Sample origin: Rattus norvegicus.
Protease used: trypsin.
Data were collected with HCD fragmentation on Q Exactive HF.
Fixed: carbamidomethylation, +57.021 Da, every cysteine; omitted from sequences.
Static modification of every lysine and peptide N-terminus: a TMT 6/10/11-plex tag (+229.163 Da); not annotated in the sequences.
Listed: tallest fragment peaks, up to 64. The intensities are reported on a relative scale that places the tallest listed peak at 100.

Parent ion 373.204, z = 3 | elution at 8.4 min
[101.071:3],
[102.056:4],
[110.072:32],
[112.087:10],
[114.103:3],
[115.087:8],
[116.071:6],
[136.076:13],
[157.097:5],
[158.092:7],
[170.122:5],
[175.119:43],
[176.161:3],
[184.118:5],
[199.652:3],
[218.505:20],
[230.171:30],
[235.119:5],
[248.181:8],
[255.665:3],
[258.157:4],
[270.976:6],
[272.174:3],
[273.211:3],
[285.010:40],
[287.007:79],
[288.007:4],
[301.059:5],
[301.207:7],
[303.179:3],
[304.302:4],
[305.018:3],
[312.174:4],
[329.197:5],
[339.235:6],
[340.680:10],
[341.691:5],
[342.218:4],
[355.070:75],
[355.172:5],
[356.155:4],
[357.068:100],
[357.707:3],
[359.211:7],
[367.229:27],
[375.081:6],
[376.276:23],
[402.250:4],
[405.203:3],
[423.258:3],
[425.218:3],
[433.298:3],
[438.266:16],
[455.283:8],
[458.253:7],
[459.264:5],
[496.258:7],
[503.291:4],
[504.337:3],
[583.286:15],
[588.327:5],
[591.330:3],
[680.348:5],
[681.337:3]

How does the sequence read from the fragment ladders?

Precursor m/z 373.204 at 3+ works out to 1116.590 Da neutral mass.

Beginning at water plus a proton (19.018), read the y ions from the C-terminus:
y1 175.119: +156.101 = R
y3 425.218: +250.099 = perhaps S + Y (order unknown)
y4 496.258: +71.040 = A
y5 583.286: +87.028 = S
y6 680.348: +97.062 = P
How far from the last y ion to MH+? 437.25 = perhaps A + H, after taking off the terminal +229.16 (order unknown)

b ladder from the N-terminus, baseline proton = 1.007:
b1 367.229: +366.222 = H with the terminal +229.16
b2 438.266: +71.037 = A

Result: HAPSA<250.099>R, incomplete where a mass is shown.

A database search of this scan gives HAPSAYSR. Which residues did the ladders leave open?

250.099: YS, 250.095 by calculation
Calculated mass 1116.588 Da; observed 1116.590 Da.

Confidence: near certain, 99%
Peak identities: y1 at 175.119; Imm-H at 110.072; whole tag at 230.171; b1 at 367.229; b2 at 438.266; y5 at 583.286; Imm-Y at 136.076; Imm-R-NH3 at 112.087; y4 at 496.258; y1-NH3 at 158.092; a1 at 339.235; y6 at 680.348; b1++ at 184.118; y3 at 425.218